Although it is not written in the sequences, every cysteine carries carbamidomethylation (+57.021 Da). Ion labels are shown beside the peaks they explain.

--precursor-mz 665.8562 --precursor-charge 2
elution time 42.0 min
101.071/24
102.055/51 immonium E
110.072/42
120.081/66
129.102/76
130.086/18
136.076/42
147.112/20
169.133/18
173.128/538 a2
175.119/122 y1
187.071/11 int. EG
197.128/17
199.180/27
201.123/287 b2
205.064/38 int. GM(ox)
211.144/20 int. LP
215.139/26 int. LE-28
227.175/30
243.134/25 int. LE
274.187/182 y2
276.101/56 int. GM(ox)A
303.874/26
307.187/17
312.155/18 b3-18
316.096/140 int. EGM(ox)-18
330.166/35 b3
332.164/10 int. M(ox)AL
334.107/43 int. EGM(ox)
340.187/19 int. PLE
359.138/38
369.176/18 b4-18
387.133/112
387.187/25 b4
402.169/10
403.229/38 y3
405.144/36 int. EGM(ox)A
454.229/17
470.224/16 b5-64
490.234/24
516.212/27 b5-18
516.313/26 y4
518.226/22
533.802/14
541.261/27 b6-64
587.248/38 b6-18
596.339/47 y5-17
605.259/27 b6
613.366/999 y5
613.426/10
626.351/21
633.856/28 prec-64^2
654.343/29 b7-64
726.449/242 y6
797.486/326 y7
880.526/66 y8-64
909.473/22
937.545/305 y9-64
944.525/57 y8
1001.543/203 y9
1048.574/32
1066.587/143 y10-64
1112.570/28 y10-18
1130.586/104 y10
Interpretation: SLEGM(ox)ALPLEVR (confident)
PTMs: oxidation on M5 | Chemical formula: C57H99N15O19S | Theoretical neutral mass: 1329.6962 Da | Matched intensity: 86% | Species: Homo sapiens | Measured neutral mass: 1329.698 Da

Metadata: This one is from Homo sapiens. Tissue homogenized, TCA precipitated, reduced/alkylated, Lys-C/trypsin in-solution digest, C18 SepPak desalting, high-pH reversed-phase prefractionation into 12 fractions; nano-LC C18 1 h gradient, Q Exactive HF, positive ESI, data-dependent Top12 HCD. Conditions of this sample: material: right atrium biopsy; clinical group: mitral valve regurgitation; fraction: 7. For digestion, trypsin was used. Ions fragmented via HCD.